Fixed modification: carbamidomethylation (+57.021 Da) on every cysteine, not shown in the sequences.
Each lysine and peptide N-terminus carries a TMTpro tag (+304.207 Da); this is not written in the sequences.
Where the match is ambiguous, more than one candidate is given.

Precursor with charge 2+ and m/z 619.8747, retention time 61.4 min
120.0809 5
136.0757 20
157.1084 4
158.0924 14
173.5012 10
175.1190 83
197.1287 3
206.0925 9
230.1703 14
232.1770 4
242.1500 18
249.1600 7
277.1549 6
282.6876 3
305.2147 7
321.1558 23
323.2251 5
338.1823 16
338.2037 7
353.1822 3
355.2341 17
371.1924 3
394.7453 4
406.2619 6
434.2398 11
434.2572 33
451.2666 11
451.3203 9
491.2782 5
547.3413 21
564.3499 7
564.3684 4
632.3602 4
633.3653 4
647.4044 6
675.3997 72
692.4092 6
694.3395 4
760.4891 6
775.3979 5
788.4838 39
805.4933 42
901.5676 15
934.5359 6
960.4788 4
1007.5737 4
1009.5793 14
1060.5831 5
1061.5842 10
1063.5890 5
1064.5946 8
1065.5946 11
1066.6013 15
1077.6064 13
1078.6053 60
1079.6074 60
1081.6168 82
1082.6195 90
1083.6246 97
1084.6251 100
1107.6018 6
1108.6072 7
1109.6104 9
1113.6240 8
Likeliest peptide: ELQILYR
Confidence in the match: confident, 99%
Theoretical neutral mass: 1237.7355 Da
Intensity explained: 38%
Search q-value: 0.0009
Protein match: Kv channel-interacting protein 4 (Kcnip4, Q99MG9)
Residues: 86-92
Species: Rattus norvegicus
Observed mass: 1237.735 Da
Order not fixed by the main ion series: none
Peaks accounted for: 175.1190 y1, 338.1823 y2, 451.2666 y3, 564.3499 y4, 692.4092 y5, 805.4933 y6, 434.2572 b1, 547.3413 b2, 675.3997 b3, 788.4838 b4, 901.5676 b5, 157.1084 y1-H2O, 158.0924 y1-NH3, 321.1558 y2-NH3, 434.2398 y3-NH3, 406.2619 a1, 647.4044 a3, 760.4891 a4, 355.2341 LQI internal, 136.0757 imm. Y, 305.2147 whole tag

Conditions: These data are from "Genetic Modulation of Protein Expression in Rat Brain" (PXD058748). Source organism: Rattus norvegicus. The sample: material: whole brain. Enzyme: trypsin. Run on Orbitrap Fusion, fragmented with HCD.